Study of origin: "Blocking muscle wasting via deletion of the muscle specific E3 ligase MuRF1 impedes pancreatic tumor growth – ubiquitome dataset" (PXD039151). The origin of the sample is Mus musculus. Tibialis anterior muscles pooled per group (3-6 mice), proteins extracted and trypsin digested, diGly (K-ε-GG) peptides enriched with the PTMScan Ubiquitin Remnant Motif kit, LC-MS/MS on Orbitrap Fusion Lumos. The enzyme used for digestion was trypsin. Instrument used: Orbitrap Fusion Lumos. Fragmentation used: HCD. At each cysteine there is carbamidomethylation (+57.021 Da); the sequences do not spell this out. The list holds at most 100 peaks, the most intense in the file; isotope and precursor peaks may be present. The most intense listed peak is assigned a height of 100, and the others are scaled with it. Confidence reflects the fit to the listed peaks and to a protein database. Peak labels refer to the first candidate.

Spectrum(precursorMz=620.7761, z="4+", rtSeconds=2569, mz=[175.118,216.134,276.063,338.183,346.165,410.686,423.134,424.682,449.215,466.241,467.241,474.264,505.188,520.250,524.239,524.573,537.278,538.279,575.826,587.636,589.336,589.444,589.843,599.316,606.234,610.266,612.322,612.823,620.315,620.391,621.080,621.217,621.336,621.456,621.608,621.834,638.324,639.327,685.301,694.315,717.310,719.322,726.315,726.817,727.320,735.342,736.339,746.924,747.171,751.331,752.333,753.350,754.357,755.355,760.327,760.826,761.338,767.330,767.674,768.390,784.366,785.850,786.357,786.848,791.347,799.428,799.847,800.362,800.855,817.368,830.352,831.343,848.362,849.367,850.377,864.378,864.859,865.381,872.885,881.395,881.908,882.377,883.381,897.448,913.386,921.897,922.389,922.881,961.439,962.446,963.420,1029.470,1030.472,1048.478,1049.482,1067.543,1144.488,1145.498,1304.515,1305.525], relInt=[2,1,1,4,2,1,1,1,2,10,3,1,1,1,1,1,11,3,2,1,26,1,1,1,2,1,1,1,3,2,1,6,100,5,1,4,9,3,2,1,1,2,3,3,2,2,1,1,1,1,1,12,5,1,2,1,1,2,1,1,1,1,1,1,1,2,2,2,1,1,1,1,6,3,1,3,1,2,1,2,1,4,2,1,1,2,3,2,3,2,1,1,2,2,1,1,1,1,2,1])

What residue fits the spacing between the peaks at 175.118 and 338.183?
Here the gap is 163.065, a match for tyrosine (Y) with its residue mass of 163.063.

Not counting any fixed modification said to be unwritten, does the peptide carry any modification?
Yes: oxidation on M3.

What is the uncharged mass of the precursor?
Result 2479.075 Da; calc: (m/z − 1.00728) × 4.

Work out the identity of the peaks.
175.118 [y1 +R], 338.183 [y2 +Y], 466.241 [y3 +Q], 537.278 [y4 +A], 638.324 [y5 +T], 753.350 [y6 +D], 1029.470 [y8 +FE], 1144.488 [y9 +D], 1304.515 [y10 +C], 760.327 [y12^2+ +SK], 881.395 [y14^2+ +EI], 505.188 [b4], 606.234 [b5 +T], 719.322 [b6 +L], 848.362 [b7 +E], 424.682 [b7^2+], 961.439 [b8 +I], 1048.478 [b9 +S], 726.315 [b12^2+ +KCD], 799.847 [b13^2+ +F], 864.378 [b14^2+ +E], 921.897 [b15^2+ +D], 449.215 [y3-NH3], 520.250 [y4-NH3], 735.342 [y6-H2O], 751.331 [y12-H2O^2+], 784.366 [b7-CH4SO], 830.352 [b7-H2O], 897.448 [b8-CH4SO], 1030.472 [b9-H2O], 717.310 [b12-H2O^2+], 791.347 [b13-NH3^2+], 913.386 [b15-NH3^2+], 963.420 [b16-H2O^2+], 216.134 [internal SK], 276.063 [internal CD], 423.134 [internal CDF], 467.241 [y3 isotope], 538.279 [y4 isotope], 639.327 [y5 isotope], 726.817 [b12^2+ isotope], 727.320 [b12^2+ 2nd isotope], 736.339 [y6-H2O isotope], 754.357 [y6 isotope], 755.355 [y6 2nd isotope], 760.826 [y12^2+ isotope], 849.367 [b7 isotope], 850.377 [b7 2nd isotope], 962.446 [b8 isotope], 1049.482 [b9 isotope], 1145.498 [y9 isotope], 1305.525 [y10 isotope]

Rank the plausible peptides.
YGM(ox)HTLEISKCDFEDTAQYR
Assignment confidence: almost certain, 99%
Next best: none

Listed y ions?
y1, y2, y3, y4, y5, y6, y8, y9, y10, y12 and y14.

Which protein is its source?
Myomesin-1 (Myom1, Q62234), residues 313 to 332.